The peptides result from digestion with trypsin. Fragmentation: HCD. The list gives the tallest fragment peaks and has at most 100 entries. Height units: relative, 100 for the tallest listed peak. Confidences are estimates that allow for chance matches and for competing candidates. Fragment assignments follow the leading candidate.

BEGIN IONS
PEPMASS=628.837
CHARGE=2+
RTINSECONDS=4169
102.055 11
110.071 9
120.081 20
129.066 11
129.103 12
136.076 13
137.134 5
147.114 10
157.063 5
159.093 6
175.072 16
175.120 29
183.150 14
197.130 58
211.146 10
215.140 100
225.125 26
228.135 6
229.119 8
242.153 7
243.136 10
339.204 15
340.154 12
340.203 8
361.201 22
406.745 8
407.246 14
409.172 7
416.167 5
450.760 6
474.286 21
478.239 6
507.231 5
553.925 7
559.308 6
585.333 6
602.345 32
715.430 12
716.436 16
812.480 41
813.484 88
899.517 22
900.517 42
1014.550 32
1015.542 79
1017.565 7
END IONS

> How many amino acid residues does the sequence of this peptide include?
10 residues long.

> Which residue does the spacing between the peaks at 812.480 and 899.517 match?
The gap equals 87.037 and corresponds to serine (S), which has a residue mass of 87.032.

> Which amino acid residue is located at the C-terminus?
The residue is arginine (R).

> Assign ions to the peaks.
175.120: y1 +R, 361.201: y2 +W, 474.286: y3 +L, 602.345: y4 +Q, 715.430: y5 +L, 812.480: y6 +P, 406.745: y6^2+, 899.517: y7 +S, 1014.550: y8 +D, 243.136: b2 +EI, 225.125: b2-18, 340.154: b3-18, 102.055: a1, 215.140: a2, 183.150: int PL-28, 211.146: int PL, 229.119: int ID, 242.153: int LQ, 339.204: int PLQ, 159.093: imm. W

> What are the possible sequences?
EIDSPLQLWR
Estimated probability: 99%